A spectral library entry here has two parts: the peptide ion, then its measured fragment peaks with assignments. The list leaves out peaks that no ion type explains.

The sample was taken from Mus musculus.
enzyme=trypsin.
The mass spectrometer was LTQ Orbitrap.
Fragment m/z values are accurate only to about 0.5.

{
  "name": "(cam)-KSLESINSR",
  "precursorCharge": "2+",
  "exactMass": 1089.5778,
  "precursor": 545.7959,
  "mzs": [174.96, 186.03, 255.04, 255.95, 273.04, 376.14, 386.10, 471.28, 489.14, 515.25, 516.29, 536.52, 576.24, 577.17, 705.32, 706.31, 715.29, 818.41, 819.38, 905.39, 906.37],
  "intensities": [3, 37, 5, 13, 7, 9, 4, 4, 8, 14, 4, 23, 44, 8, 39, 14, 3, 63, 25, 100, 41],
  "label": ["y1", "b1", "b2-H2O", "b2-NH3", "b2", "y3", "b3", "y4-H2O", "y4", "b4", "b4 iso1", "precursor-H2O++", "y5", "y5 iso1", "y6", "y6 iso1", "b6", "y7", "y7 iso1", "y8", "y8 iso1"]
}
Match probability: 0.90

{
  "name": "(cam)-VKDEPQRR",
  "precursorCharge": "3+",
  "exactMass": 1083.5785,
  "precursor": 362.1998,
  "mzs": [128.97, 175.16, 278.61, 285.16, 343.17, 400.49, 529.32],
  "intensities": [89, 16, 43, 19, 27, 100, 21],
  "label": ["a1", "y1", "y4++", "b2", "y5++", "b3 or y6++", "b4"]
}
Match probability: 0.85